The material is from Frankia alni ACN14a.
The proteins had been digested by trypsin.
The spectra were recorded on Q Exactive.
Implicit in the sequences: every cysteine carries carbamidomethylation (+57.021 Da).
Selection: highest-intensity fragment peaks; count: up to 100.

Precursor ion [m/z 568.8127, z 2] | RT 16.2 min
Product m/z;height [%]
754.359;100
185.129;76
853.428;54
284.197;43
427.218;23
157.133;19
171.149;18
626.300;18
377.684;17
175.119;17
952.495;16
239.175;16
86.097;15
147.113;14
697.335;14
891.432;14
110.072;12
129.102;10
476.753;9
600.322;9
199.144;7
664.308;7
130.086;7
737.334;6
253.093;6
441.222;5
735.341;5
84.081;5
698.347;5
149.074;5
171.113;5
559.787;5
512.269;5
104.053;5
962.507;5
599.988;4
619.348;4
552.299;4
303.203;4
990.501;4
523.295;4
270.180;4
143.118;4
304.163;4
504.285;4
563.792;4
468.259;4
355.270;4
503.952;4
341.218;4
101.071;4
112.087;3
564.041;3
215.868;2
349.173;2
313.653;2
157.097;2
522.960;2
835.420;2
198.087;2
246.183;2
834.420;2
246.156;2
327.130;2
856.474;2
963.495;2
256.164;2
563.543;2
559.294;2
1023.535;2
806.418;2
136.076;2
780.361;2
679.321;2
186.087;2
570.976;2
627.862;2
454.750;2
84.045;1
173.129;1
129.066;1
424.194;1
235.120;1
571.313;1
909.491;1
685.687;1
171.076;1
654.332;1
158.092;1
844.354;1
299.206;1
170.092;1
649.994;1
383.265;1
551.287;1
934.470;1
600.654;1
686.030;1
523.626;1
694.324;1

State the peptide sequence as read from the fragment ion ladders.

From precursor m/z 568.8127 and charge 2+, the neutral mass comes to 1135.611 Da.

y series, read from the C-terminus, starting from water plus a proton (19.018):
y1 175.119: +156.101 = R
y2 304.163: +129.044 = E
y3 441.222: +137.059 = H
y5 626.300: +185.078 = tentatively A + N, or G + Q, order unknown
y6 697.335: +71.035 = A
y7 754.359: +57.024 = G
y8 853.428: +99.069 = V
y9 952.495: +99.067 = V
y10 1023.535: +71.040 = A
Last y -> MH+ (whole peptide): 113.08 = L/I

Beginning at a proton (1.007), read the b ions from the N-terminus:
b2 185.129: +184.122 = tentatively A + L/I, order unknown
b3 284.197: +99.068 = V
b4 383.265: +99.068 = V
b ion 962.507: +579.242 = an unresolved gap
From the last b ion to the whole peptide (MH+, less water): 156.10 = R

From these steps alone: LAVVGA{185.078}HER. L = Leu or Ile.

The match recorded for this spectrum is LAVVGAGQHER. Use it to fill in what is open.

185.078 Da is GQ, whose residues add up to 185.080.
Total: 1135.610 Da calculated, 1135.611 Da from the precursor.

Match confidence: 99%
Explained peaks:
imm. E-H2O: 84.045
imm. L/I: 86.097
imm. Q: 101.071
imm. H: 110.072
imm. R-NH3: 112.087
int GA: 129.066
int VG-CO: 129.102
int AV-CO: 143.118
int VG: 157.097
a2: 157.133
y1-NH3: 158.092
int AV: 171.113
int VV-CO: 171.149
y1: 175.119
b2: 185.129
int GQ: 186.087
int VV: 199.144
int VVG: 256.164
int AVV: 270.180
b3: 284.197
y2: 304.163
y5++: 313.653
y6++: 349.173
a4: 355.270
y7++: 377.684
b4: 383.265
y3-NH3: 424.194
y8++: 427.218
y3: 441.222
y9++: 476.753
y10++: 512.269
y5: 626.300
y6-H2O: 679.321
y6: 697.335
y7-NH3: 737.334
y7: 754.359
y8-H2O: 835.420
y8: 853.428
y9: 952.495
b10: 962.507
y10: 1023.535